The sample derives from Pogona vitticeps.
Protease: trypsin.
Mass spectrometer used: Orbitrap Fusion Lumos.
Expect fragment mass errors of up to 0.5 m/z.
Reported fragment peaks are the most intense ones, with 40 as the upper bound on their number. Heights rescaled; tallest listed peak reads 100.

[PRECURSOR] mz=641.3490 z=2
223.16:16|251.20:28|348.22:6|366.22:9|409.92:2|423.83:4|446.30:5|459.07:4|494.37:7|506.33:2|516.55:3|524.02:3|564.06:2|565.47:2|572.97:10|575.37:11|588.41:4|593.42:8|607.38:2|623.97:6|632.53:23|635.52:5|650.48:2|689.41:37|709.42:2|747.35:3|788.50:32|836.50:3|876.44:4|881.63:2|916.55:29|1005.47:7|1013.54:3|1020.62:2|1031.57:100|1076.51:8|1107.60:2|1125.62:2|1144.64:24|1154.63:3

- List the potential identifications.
  HLDKVGGEALSR (prob. 99%)

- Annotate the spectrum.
  m/z 446.30: y4
m/z 689.41: y7
m/z 788.50: y8
m/z 916.55: y9
m/z 1031.57: y10
m/z 516.55: y10^2
m/z 1144.64: y11
m/z 572.97: y11^2
m/z 251.20: b2
m/z 366.22: b3
m/z 494.37: b4
m/z 593.42: b5
m/z 650.48: b6
m/z 836.50: b8
m/z 1020.62: b10
m/z 1107.60: b11
m/z 1013.54: y10-18
m/z 348.22: b3-18
m/z 223.16: a2
m/z 565.47: a5
m/z 575.37: y5 or b5-18

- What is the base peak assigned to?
  The peak at m/z 1031.57 is y10: the last 10 residues (DKVGGEALSR), charge 1+.

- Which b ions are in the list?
  b2, b3, b4, b5, b6, b8, b10 and b11.

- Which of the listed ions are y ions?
  y4, y7, y8, y9, y10 and y11.

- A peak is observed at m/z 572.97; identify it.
  m/z 572.97 represents y11^2, namely the last 11 residues (LDKVGGEALSR), charge 2+.